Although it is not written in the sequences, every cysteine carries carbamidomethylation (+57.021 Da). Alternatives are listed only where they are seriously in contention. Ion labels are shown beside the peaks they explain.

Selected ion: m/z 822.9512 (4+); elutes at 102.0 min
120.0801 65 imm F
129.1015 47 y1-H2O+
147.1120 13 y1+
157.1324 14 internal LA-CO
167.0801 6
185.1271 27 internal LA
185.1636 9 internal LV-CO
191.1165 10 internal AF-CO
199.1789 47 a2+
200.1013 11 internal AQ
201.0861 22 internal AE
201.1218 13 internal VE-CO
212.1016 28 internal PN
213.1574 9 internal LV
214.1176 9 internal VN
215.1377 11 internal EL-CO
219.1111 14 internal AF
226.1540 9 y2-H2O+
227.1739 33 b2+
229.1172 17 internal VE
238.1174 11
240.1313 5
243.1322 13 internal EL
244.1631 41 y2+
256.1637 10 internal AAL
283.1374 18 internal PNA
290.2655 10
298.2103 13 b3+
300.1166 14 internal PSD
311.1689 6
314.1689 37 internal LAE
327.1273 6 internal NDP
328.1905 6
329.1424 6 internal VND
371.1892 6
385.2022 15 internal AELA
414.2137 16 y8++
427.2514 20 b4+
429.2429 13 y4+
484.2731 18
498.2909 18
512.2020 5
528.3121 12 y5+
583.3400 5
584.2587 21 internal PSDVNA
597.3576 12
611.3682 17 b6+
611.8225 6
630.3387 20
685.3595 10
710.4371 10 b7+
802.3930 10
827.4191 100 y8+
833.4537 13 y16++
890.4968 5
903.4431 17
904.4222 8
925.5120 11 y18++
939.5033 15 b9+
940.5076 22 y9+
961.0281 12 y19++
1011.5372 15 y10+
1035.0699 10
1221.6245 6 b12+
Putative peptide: ILAELAVNDPNAFAALVEVAQKALPSDVNAPK - 90%
Modified residues: none
Chemical formula: C148H242N38O46
Bonds covered: 17 of 31
Source protein: Large ribosomal subunit protein bL20 (rplT, O88058)
Protein's organism: Streptomyces coelicolor
Stretches of unproven order: L5-A6, N8-D9, P10-A12, A15-L16, V17-K22, P25-D27, N29-A30

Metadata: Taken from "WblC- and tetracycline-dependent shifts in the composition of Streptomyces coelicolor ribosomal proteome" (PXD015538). Derived from Streptomyces coelicolor A3(2). Conditions of this sample: strain: A3(2); material: 70S ribosome fraction; genotype: wblC deletion mutant; treatment: tetracycline; dose: 0.25 µg/ml; time: 2 h. For digestion, trypsin was used. Which instrument and fragmentation? Q Exactive and HCD.